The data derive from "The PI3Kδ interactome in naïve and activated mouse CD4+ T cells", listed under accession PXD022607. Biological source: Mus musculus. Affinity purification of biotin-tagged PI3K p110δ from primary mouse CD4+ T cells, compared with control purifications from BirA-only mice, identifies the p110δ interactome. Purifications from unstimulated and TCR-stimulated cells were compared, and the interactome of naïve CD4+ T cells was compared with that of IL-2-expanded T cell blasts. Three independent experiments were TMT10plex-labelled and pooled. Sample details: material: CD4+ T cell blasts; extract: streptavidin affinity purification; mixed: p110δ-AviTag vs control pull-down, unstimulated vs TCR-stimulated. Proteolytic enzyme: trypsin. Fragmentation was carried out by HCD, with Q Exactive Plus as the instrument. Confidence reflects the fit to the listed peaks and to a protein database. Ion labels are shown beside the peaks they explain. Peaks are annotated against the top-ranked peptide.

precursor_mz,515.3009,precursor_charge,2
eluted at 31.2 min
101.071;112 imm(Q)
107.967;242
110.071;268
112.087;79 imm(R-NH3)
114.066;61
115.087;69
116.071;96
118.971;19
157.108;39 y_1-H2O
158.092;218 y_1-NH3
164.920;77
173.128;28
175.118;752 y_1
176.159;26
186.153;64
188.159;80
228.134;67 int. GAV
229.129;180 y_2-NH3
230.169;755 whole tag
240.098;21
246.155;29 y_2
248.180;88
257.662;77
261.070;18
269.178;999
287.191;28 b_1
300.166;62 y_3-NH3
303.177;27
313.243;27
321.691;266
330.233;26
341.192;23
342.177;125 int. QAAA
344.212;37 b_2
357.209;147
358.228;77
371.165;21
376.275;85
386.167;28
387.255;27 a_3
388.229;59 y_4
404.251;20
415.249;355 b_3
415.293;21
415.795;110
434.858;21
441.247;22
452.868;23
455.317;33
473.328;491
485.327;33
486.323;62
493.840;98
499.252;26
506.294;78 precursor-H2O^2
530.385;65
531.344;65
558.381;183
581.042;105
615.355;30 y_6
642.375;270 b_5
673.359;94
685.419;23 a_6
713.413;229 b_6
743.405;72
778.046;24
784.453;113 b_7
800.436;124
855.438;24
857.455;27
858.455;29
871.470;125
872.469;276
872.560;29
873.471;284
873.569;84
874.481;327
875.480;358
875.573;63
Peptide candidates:
1. [TMT6plex]-GGAVQAAAR | 99%
Modified residues: a TMT 6/10/11-plex tag on the N-terminus
Precursor error: -5.6 ppm
Protein match: THO complex subunit 4 (Alyref, O08583)
Protein positions: 39-47
Protein's organism: Mus musculus
Measured neutral mass: 1028.587 Da
Order not fixed by the main ion series: V4-Q5